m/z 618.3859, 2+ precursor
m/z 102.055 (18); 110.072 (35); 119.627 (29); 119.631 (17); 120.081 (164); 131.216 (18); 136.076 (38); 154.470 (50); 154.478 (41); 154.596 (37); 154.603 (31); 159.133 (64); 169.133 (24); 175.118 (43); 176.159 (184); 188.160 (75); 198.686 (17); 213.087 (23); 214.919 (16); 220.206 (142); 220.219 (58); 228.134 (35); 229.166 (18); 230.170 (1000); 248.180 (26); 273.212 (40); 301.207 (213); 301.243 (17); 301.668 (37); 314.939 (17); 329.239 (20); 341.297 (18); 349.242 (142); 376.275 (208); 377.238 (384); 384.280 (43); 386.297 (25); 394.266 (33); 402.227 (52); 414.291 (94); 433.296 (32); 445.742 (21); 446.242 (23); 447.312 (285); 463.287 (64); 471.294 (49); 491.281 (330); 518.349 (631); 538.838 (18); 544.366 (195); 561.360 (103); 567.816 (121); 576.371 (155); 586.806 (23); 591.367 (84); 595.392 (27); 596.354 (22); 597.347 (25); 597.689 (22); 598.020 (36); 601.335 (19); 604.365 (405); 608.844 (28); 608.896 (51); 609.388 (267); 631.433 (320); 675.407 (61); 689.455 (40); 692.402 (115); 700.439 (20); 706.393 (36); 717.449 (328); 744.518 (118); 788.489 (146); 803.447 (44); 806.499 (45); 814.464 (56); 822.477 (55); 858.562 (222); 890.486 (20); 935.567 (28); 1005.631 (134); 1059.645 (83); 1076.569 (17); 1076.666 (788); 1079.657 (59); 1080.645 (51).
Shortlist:
1. (tmt)-ALFMPAK(tmt), 0.99
Mass error: +4.8 ppm; Explained intensity: 28%; Cleavages seen: 6 of 6; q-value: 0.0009; Measured neutral mass: 1234.757 Da; Stretches of unproven order: none
Labelled peaks:
mz,ion
230.170,tag ion
447.312,y_2
301.207,b_1
376.275,y_1
544.366,y_3
120.081,imm(F)
692.402,b_4
561.360,b_3
414.291,b_2
675.407,y_4
822.477,y_5
273.212,a_1
935.567,y_6
386.297,a_2

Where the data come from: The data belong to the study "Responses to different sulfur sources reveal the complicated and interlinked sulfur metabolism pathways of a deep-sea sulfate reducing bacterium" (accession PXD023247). Sample organism: Oceanidesulfovibrio marinus. Sample details: run type: fraction series; strain: CS1; material: cells. The digesting enzyme was trypsin. The instrument in this experiment was Q Exactive Plus; ions were fragmented by HCD.